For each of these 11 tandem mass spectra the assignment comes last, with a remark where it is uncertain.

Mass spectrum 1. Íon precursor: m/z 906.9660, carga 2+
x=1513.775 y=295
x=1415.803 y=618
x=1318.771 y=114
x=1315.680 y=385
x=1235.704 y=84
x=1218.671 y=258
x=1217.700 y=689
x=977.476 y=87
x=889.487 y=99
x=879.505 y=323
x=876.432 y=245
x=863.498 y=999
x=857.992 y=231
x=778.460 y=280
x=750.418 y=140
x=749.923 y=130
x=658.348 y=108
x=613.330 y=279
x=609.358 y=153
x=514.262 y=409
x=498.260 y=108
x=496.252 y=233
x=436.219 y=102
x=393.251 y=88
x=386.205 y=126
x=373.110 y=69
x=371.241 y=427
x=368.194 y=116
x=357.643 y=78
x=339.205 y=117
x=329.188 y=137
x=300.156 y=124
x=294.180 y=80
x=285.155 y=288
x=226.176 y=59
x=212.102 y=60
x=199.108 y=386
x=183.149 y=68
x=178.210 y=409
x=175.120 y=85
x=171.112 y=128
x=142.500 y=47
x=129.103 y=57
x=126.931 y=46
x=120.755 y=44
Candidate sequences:
* TPTPTPLQTPLQS(ph)PVR (prob. 95%)
Fragment matches: 171.11 = a2+ | 175.12 = y1+ | 199.11 = b2+ | 300.16 = b3+ | 339.21 = internal-PLQ | 371.24 = y3+ | 498.26 = b5+ | 609.36 = y11-H3PO4++ | 658.35 = y11++ | 778.46 = y7-H3PO4+ | 857.99 = precursor-H3PO4++ | 876.43 = y7+ | 879.51 = y8-H3PO4+ | 977.48 = y8+ | 1217.70 = y11-H3PO4+ | 1315.68 = y11+ | 1415.80 = y13-H3PO4+ | 1513.78 = y13+

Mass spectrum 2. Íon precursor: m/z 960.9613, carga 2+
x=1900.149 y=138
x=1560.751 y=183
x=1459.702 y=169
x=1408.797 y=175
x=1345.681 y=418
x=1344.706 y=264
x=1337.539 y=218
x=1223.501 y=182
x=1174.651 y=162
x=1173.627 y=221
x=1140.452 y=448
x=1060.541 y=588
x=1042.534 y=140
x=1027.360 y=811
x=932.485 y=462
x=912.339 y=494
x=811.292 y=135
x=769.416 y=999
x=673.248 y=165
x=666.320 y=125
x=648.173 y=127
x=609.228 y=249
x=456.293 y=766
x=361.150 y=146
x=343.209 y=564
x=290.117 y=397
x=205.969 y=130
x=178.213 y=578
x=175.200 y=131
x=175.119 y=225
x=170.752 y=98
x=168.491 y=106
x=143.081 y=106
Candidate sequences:
* SMAATN(deam)GNIQYPTDIPAR (prob. 60%)
* SMAATNGN(deam)IQYPTDIPAR (prob. 35%)
Fragment matches for the leading candidate: 143.08 = internal-AA | 175.12 = y1+ | 290.12 = b3+ | 343.21 = y3+ | 361.15 = b4+ | 456.29 = y4+ | 769.42 = y7+ | 932.49 = y8+ | 1042.53 = y9-H2O+ | 1060.54 = y9+ | 1173.63 = y10+ | 1459.70 = y13+ | 1560.75 = y14+

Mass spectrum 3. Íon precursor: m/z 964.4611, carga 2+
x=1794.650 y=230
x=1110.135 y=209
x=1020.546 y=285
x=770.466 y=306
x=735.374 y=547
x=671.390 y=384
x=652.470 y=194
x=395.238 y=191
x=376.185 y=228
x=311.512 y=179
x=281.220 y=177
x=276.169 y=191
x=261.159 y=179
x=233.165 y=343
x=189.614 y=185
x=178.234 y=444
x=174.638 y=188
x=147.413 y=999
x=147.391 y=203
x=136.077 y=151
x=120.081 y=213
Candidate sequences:
* FLDEGETDSVVGAM(ox)AITR via the M+1 peak (prob. 90%)
Fragment matches: 120.08 = imm. F | 233.17 = a2+ | 261.16 = b2+ | 276.17 = y2+ | 376.19 = b3+ | 735.37 = y7+ | 1020.55 = y10+

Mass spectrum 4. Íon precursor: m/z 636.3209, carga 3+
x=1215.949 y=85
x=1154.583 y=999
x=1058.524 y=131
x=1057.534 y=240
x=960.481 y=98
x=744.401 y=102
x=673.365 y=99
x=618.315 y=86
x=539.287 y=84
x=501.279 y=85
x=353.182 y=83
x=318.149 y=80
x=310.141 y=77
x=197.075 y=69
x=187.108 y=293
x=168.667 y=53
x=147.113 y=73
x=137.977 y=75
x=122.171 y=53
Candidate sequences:
* DVPAPTATPPN(deam)TATATQPR (prob. 90%)
Fragment matches: 187.11 = a2+ | 310.14 = internal-PPN(deam) | 501.28 = y4+ | 539.29 = internal-PAPTAT | 673.37 = y6+ | 744.40 = y7+ | 960.48 = y9+ | 1057.53 = y10+ | 1154.58 = y11+

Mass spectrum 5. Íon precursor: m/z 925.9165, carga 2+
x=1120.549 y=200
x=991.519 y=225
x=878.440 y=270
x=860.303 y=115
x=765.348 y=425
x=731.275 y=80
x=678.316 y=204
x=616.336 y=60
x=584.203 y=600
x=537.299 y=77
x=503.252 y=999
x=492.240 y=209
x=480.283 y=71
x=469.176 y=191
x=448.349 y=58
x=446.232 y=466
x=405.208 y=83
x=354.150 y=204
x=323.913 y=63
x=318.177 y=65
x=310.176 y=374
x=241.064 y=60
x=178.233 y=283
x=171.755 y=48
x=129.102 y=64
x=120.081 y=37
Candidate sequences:
* C(pyrocam)PLDDFELLSWSSGNK (prob. 75%)
Fragment matches: 120.08 = imm. F | 129.10 = y1-H2O+ | 241.06 = b2+ | 318.18 = y3+ | 354.15 = b3+ | 405.21 = y4+ | 469.18 = b4+ | 492.24 = y5+ | 584.20 = b5+ | 678.32 = y6+ | 731.28 = b6+ | 765.35 = y7+ | 860.30 = b7+ | 878.44 = y8+ | 991.52 = y9+ | 1120.55 = y10+

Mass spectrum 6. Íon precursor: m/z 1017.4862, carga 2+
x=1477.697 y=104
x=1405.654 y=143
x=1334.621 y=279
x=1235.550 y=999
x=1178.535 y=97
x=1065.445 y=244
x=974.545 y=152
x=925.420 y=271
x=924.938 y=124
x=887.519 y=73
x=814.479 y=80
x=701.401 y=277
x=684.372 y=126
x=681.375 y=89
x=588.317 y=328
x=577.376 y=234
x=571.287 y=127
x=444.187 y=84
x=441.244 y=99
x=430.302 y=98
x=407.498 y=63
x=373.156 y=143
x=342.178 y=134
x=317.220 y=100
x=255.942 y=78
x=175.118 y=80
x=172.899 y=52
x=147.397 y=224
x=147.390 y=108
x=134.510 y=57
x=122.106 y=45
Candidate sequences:
* LAP(ox)GAMAAVGLSWEQC(cam)EAR via the M+1 peak (prob. 45%)
* LAPGAM(ox)AAVGLSWEQC(cam)EAR via the M+1 peak (prob. 40%)
Fragment matches for the leading candidate: 175.12 = y1+ | 373.16 = internal-P(ox)GAM | 444.19 = internal-WEQ | 1065.45 = y8+ | 1178.54 = y9+ | 1235.55 = y10+ | 1334.62 = y11+ | 1405.65 = y12+

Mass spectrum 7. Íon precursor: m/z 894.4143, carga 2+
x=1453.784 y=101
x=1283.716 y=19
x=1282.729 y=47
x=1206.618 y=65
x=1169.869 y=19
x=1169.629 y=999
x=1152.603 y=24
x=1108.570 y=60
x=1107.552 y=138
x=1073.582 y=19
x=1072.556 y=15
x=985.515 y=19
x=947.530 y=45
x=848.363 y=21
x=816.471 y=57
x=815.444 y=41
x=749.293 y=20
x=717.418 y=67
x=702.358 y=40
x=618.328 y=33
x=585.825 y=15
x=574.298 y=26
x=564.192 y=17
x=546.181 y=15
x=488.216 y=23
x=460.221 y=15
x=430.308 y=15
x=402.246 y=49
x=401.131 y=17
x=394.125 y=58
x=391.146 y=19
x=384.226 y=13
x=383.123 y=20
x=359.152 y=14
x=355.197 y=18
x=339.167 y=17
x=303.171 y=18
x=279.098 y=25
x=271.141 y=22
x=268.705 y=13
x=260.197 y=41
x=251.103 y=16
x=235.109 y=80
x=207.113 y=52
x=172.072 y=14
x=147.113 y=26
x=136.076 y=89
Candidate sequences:
* YDDSTVC(cam)MVSEAAVLK (prob. 99%)
Fragment matches: 136.08 = imm. Y | 147.11 = y1+ | 251.10 = a2+ | 260.20 = y2+ | 279.10 = b2+ | 391.15 = internal-VC(cam)M | 394.13 = b3+ | 430.31 = y4+ | 564.19 = b5-H2O+ | 717.42 = y7+ | 816.47 = y8+ | 947.53 = y9+ | 1107.55 = y10+ | 1206.62 = y11+

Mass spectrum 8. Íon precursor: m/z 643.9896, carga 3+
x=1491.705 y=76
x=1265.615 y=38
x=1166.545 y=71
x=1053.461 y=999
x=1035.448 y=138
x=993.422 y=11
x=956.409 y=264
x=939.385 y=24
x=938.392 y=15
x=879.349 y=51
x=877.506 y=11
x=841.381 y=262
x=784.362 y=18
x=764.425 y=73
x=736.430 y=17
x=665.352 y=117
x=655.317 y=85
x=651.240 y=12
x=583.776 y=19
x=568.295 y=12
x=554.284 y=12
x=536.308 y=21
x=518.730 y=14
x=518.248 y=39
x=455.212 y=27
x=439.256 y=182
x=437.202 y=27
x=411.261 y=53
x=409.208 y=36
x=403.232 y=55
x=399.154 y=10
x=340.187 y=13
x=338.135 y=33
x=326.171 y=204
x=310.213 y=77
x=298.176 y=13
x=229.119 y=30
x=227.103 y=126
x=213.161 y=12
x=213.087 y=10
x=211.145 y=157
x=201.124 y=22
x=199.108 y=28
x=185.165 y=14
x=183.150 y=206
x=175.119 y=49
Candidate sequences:
* PIVEPEVLPDGEHDLDR (prob. 99%)
Fragment matches: 175.12 = y1+ | 183.15 = a2+ | 185.17 = internal-IV-CO | 199.11 = internal-EP-CO | 201.12 = internal-VE-CO | 211.15 = b2+ | 213.09 = internal-PD | 213.16 = internal-IV | 227.10 = internal-EP | 229.12 = internal-VE | 310.21 = b3+ | 326.17 = internal-VEP | 399.15 = internal-PDGE | 403.23 = y3+ | 411.26 = a4+ | 439.26 = b4+ | 455.21 = internal-VEPE | 536.31 = b5+ | 583.78 = y10++ | 651.24 = internal-PDGEHD | 655.32 = y5+ | 665.35 = b6+ | 736.43 = a7+ | 764.43 = b7+ | 784.36 = y6+ | 841.38 = y7+ | 877.51 = b8+ | 938.39 = y8-H2O+ | 939.39 = y8-NH3+ | 956.41 = y8+ | 1035.45 = y9-H2O+ | 1053.46 = y9+ | 1166.55 = y10+ | 1265.62 = y11+ | 1491.71 = y13+

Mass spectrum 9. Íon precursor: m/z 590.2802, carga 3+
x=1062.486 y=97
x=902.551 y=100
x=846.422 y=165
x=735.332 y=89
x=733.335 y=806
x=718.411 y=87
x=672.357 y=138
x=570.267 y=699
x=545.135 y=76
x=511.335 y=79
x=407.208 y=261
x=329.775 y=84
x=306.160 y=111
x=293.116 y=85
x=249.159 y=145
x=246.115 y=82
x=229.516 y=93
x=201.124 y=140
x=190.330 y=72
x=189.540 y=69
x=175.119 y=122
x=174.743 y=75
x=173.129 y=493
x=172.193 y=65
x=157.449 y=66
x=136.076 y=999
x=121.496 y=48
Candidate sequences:
* SIYEGGVSELYYTMR via the M+1 peak (prob. 99%)
Fragment matches: 136.08 = imm. Y | 173.13 = a2+ | 175.12 = y1+ | 201.12 = b2+ | 293.12 = internal-YE | 306.16 = y2+ | 407.21 = y3+ | 570.27 = y4+ | 733.34 = y5+ | 846.42 = y6+ | 1062.49 = y8+

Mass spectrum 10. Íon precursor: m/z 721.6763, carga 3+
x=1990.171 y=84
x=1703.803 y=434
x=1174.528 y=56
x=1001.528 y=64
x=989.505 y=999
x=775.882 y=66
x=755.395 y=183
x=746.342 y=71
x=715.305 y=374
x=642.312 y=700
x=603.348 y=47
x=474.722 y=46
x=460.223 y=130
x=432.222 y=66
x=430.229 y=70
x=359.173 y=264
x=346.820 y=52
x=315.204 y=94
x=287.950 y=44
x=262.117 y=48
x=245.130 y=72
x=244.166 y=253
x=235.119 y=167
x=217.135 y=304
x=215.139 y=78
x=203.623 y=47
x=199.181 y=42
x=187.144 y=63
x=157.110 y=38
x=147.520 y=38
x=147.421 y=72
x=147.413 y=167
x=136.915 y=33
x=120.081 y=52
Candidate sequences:
* PFNTPGPNAYDPHLPDDAPK (prob. 90%)
Fragment matches: 120.08 = imm. F | 217.14 = a2+ | 235.12 = internal-PH | 244.17 = y2+ | 245.13 = b2+ | 262.12 = internal-FN | 315.20 = y3+ | 359.17 = b3+ | 430.23 = y4+ | 432.22 = a4+ | 460.22 = b4+ | 642.31 = y6+ | 755.40 = y7+ | 989.51 = y9+ | 1174.53 = b11+ | 1703.80 = y16+

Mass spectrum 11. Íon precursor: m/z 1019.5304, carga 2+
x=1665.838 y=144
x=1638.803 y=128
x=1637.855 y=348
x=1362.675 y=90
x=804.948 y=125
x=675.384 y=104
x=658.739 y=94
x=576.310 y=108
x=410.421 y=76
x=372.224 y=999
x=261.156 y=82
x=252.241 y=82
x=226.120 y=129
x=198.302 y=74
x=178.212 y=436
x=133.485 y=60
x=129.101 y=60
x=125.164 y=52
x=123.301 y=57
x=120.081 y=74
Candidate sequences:
* ALEDYRIETGTIVGFPGAK via the M+1 peak (prob. 60%)
Fragment matches: 120.08 = imm. F | 129.10 = y1-H2O+ | 226.12 = internal-PGA | 372.22 = y4+ | 576.31 = y6+ | 675.38 = y7+ | 804.95 = y15++ | 1362.68 = b12+ | 1637.86 = a15+ | 1665.84 = b15+

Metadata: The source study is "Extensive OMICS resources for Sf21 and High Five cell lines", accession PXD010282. The study covers Spodoptera frugiperda and Trichoplusia ni. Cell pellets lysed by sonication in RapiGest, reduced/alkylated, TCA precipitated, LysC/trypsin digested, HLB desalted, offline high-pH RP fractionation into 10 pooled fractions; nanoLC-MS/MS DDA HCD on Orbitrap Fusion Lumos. The proteins were cleaved with trypsin. Fragment peaks have been charge-reduced to 1+ wherever their charge could be determined.